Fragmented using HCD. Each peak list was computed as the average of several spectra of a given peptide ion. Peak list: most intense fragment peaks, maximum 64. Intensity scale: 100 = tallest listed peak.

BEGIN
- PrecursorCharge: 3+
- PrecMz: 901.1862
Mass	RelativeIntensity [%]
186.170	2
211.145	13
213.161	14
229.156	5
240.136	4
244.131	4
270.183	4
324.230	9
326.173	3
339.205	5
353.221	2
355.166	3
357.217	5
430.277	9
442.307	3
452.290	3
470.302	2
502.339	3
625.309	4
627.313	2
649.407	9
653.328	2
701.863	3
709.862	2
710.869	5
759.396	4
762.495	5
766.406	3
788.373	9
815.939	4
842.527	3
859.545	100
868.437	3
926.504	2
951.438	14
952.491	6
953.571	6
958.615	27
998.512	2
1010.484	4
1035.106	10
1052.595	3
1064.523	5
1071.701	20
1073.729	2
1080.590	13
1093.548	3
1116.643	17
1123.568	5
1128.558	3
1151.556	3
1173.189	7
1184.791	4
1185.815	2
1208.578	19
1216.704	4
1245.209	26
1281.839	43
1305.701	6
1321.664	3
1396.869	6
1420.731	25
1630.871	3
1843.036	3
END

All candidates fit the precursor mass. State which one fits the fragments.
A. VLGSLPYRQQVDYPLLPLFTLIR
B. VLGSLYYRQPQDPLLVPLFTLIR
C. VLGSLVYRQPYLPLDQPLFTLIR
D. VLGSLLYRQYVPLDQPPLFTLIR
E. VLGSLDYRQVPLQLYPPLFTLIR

B fits best.

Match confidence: 99%
Identified fragments: 502.339 y4; 649.407 y5; 762.495 y6; 859.545 y7; 430.277 y7^2+; 958.615 y8; 1071.701 y9; 1184.791 y10; 1281.839 y11; 1396.869 y12; 953.571 y16^2+; 1035.106 y17^2+; 1116.643 y18^2+; 1173.189 y19^2+; 1216.704 y20^2+; 1245.209 y21^2+; 213.161 b2; 270.183 b3; 357.217 b4; 470.302 b5; 1080.590 b9; 1305.701 b11; 1420.731 b12; 710.869 b12^2+; 759.396 b13^2+; 1630.871 b14; 815.939 b14^2+; 1843.036 b16; 842.527 y7-17; 339.205 b4-18; 452.290 b5-18; 701.863 b12-18^2+; 442.307 a5; 1052.595 a9; 211.145 int PL; 324.230 int PLL; 326.173 int DPL